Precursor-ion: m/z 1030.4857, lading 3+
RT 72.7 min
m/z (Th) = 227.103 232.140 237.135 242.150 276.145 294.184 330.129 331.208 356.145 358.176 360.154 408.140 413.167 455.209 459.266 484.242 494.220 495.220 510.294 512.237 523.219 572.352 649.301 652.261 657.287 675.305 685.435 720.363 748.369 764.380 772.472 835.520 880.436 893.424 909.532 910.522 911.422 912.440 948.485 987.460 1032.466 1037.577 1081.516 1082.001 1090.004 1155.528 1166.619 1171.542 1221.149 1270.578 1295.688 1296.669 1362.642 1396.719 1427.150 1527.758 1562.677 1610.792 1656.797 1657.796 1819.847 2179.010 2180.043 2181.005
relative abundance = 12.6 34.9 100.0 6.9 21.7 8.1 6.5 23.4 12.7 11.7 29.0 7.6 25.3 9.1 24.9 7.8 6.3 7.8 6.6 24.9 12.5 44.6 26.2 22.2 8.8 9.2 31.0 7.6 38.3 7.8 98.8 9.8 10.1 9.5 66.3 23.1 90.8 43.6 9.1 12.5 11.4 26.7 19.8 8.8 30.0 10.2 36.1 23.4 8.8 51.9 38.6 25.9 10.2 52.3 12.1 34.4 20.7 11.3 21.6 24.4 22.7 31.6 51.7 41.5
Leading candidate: HVGPEEVYPFDYEMTEEQHSILQVGR
Est. probability: 99%
Alternative assignments: -
Formula: C137H201N35O45S
Calculated monoisotopic mass: 3088.4237 Da
Matched intensity: 76%
Protein's organism: Dreissena polymorpha
Measured neutral mass: 3088.435 Da
Ion assignments:
b2 237.135
y7 772.472
b8 911.422
y8 909.532
y12 1396.719
b11 1270.578
y5 572.352
y11 1295.688
b7 748.369
y10 1166.619
y2 232.140
y13 1527.758
y18 2179.010
y6 685.435
y18++ 1090.004
internal-PFD 360.154
y9 1037.577
b6 649.301
internal-GPEE 413.167
y4 459.266
y14 isotope 1657.796
y3 331.208
y19++ 1171.542
y15 1819.847
internal-PFDYE 652.261
b3-H2O 276.145
y14 1656.797
b13 1562.677
internal-PEE 356.145
internal-PE 227.103
internal-YPFD 523.219
y24++ 1427.150
y17-H2O++ 1032.466
b10 1155.528
b8-H2O 893.424
y13++ 764.380
internal-DYE 408.140
a7 720.363
internal-LQ 242.150
y9-H2O++ 510.294

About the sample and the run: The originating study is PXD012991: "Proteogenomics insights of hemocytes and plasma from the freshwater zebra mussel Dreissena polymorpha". The sample was prepared from Dreissena polymorpha. The protein sample was treated with trypsin for digestion. The instrument was Q Exactive.